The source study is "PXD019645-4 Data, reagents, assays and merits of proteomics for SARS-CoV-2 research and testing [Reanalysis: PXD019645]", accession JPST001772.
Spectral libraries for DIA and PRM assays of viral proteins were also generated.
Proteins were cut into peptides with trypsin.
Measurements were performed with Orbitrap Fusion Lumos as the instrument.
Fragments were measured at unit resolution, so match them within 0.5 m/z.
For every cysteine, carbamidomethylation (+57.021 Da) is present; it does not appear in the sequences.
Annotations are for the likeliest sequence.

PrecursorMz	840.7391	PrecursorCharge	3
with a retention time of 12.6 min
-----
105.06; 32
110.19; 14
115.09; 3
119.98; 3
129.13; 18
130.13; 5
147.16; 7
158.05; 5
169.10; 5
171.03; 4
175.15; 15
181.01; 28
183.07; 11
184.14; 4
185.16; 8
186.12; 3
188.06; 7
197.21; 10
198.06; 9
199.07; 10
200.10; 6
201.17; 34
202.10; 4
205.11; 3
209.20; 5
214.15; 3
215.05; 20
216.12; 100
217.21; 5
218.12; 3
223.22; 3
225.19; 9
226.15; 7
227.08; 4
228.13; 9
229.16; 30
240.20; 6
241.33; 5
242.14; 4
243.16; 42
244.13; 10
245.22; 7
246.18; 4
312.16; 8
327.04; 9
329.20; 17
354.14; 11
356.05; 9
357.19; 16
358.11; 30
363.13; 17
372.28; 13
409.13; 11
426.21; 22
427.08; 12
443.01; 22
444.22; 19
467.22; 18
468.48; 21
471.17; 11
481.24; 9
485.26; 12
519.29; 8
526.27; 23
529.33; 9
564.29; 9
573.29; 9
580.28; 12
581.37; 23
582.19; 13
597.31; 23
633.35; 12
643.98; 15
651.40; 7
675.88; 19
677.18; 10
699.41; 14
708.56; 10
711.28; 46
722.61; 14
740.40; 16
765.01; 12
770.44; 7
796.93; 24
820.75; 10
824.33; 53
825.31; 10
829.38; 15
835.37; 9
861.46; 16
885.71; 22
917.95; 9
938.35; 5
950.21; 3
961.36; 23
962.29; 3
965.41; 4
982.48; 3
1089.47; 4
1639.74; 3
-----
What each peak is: b2 = 216.12, y7 = 824.33, y6 = 711.28, y14^2 = 796.93, y8 = 961.36, y5 = 597.31, y4 = 526.27, b4-18 = 426.21, y12^2 = 675.88, b3 = 329.20, y3 = 363.13, y13^2 = 740.40, y15^2 = 861.46, y1 = 175.15, imm(H) = 110.19, y5-17 = 580.28, b2-17 = 199.07, y7 13C = 825.31, y8^2 = 481.24, y16^2 = 917.95, a5 = 529.33, b3-17 = 312.16, a2 = 188.06, y1-17 = 158.05, y10 = 1089.47, y17^2 = 982.48, y8 13C = 962.29
Assignment: SQLDLELEIENM[Oxidation]GAHLNAYTSR (99%)
Precursor mass error: -0.3 ppm
Share of listed intensity explained: 39%
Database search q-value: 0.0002